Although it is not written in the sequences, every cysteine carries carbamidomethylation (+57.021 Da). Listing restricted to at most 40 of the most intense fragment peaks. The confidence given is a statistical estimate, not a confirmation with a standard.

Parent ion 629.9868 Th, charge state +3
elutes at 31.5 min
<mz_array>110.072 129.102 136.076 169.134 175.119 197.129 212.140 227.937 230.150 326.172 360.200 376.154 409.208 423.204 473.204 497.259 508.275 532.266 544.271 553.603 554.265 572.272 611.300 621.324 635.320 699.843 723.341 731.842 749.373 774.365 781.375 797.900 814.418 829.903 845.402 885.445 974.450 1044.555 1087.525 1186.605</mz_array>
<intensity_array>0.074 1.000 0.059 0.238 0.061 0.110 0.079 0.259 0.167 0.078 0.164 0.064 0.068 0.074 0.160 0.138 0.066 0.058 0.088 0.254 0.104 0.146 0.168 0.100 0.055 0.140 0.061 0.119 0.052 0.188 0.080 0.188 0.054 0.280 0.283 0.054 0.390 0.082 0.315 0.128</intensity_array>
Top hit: TKPVEM[Oxidation]VIEAYNHGQR
Confidence: almost certain
Formula: C81H130N24O26S | Calculated mass: 1886.9309 Da | Mass error: +4.1 ppm | Intensity explained: 70% | Backbone bonds with an ion: 12 of 15 | Observed mass: 1886.939 Da
Peak annotations:
110.072: Imm-H
136.076: Imm-Y
169.134: internal PV-CO
175.119: y1
197.129: internal PV
212.140: b2-H2O
230.150: b2
326.172: internal PVE
360.200: y3
376.154: internal VEM[Oxidation]
423.204: y7²⁺
473.204: internal PVEM[Oxidation]
497.259: y4
544.271: y9²⁺
553.603: y14³⁺
572.272: internal PVEM[Oxidation]V
611.300: y5
699.843: y12-CH4SO²⁺
731.842: y12²⁺
749.373: y13-CH4SO²⁺
774.365: y6
781.375: y13²⁺
797.900: y14-CH4SO²⁺
829.903: y14²⁺
845.402: y7
885.445: y15-NH3²⁺
974.450: y8
1087.525: y9
1186.605: y10

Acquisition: Species listed for the study: Mus musculus and Heterocephalus glaber. Conditions of this sample: extract: in-gel tryptic digest. Digestion enzyme: trypsin. Run on Orbitrap Exploris 480, fragmented with HCD.